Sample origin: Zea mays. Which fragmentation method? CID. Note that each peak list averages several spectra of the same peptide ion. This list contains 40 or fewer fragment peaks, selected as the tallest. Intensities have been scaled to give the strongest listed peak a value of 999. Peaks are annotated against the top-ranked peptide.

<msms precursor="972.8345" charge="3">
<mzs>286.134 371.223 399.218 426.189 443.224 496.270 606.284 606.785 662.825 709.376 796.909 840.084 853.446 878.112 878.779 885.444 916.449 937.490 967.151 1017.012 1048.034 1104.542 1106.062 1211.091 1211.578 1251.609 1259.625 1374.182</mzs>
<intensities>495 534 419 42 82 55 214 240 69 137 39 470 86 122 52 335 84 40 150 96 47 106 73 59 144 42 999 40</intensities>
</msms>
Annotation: b3 (286.134); a4 (371.223); b4 (399.218); int(PNVD) (426.189); y7^2 (443.224); b5 (496.270); y10^2 (606.284); y10^2+i (606.785); y11^2 (662.825); b7 (709.376); b14^2 (796.909); b15^2 (853.446); y7 (885.444); b9 (937.490); p-NH3^3 (967.151); y18^2 (1104.542); y20^2 (1211.091); y10 (1211.578); y21^2 (1259.625)
Proposed sequence: GLDIPNVDLIIHYELPNDPETFVHR (prob. 90%)
Formula: C133H202N34O40 | Cleavages seen: 8 of 24